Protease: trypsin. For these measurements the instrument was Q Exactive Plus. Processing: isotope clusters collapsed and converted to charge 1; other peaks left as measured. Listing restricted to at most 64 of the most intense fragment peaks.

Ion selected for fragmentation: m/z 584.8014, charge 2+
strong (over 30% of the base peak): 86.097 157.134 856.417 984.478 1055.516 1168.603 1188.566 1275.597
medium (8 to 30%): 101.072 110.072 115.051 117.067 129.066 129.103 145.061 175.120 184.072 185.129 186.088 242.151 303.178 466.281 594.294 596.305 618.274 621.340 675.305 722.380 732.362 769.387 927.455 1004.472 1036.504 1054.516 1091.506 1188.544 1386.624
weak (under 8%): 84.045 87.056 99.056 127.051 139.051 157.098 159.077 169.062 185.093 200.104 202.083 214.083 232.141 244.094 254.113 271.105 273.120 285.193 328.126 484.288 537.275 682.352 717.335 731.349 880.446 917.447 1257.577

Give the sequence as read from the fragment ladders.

The precursor has m/z 584.8014 and charge 2+, which gives a neutral mass of 1167.588 Da.

The y ions, taken from the C-terminus, build up from water plus a proton (19.018):
y1 175.120: +156.102 = R
y3 466.281: +291.161 = a gap that could be K + Y
y5 682.352: +216.071 = a gap that could be D + T, or E + S
y6 769.387: +87.035 = S
y7 856.417: +87.030 = S
y8 927.455: +71.038 = A
y9 984.478: +57.023 = G
y10 1055.516: +71.038 = A
End of the y ladder to MH+: 113.08 = L/I

b series, N-terminal end first, starting from the mass of a proton (1.007):
b2 185.129: +184.122 = a gap that could be A + L/I
b3 242.151: +57.022 = G

That gives LAGASS<216.071><291.161>R; these steps do not settle the rest. Any L could be I.

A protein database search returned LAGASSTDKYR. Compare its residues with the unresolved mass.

216.071 = TD (calculated 216.075)
291.161 = KY (calculated 291.158)
Its calculated mass is 1167.588 Da, and the precursor gives 1167.588.

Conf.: near certain
What each peak is: 984.478 is y9+ | 856.417 is y7+ | 1055.516 is y10+ | 1168.603 is prec+ | 86.097 is imm(L/I) | 157.134 is a2+ | 769.387 is y6+ | 185.129 is b2+ | 242.151 is b3+ | 466.281 is y3+ | 927.455 is y8+ | 175.120 is y1+ | 682.352 is y5+ | 200.104 is internal AGA